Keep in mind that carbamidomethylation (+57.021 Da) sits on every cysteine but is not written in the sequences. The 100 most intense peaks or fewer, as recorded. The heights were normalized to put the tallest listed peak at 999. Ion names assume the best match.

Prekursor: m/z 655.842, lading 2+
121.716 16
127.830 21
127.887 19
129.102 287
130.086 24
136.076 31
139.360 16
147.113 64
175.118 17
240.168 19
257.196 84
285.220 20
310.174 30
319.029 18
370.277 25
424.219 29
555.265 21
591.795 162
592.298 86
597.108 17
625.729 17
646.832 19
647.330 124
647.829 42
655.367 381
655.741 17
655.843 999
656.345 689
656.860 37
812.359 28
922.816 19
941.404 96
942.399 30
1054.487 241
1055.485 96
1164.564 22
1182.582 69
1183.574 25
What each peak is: 147.113: y1 +K | 310.174: y2 +Y | 424.219: y4 +GG | 555.265: y5 +M | 812.359: y7 +QE | 941.404: y8 +E | 1054.487: y9 +L | 1182.582: y10 +K | 591.795: y10++ | 257.196: b2 +KK | 370.277: b3 +L | 1164.564: b10 | 129.102: y1-H2O | 130.086: y1-NH3 | 240.168: b2-NH3 | 646.832: precursor-H2O++ | 647.330: precursor-NH3++ | 655.843: precursor++ | 136.076: immonium Y | 592.298: y10++ 13C | 647.829: precursor-NH3++ 13C | 656.345: precursor++ 13C | 942.399: y8 13C | 1055.485: y9 13C
Suggested sequence: KKLEQEMGGYK
Confidence: very strong
Modifications: none
Calculated mass: 1309.6700 Da
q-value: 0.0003
Protein: Myosin heavy chain, muscle (PSYICH_LOCUS1747, A0A9P0CBR1)
Residues: 938-948
Species: Psylliodes chrysocephalus
Observed mass: 1309.669 Da
Stretches of unproven order: Q5-E6

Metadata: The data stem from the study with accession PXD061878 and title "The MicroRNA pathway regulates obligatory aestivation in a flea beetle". Sampled organism(s): Psylliodes chrysocephalus. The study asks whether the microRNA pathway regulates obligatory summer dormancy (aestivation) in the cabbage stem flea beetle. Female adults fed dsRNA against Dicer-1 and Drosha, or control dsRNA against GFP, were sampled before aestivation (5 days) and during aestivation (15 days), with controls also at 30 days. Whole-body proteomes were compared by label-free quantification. Experimental condition: material: whole body, adult females (pool of 4). The digest was prepared with trypsin. The instrument was Q Exactive, and the fragmentation method was HCD.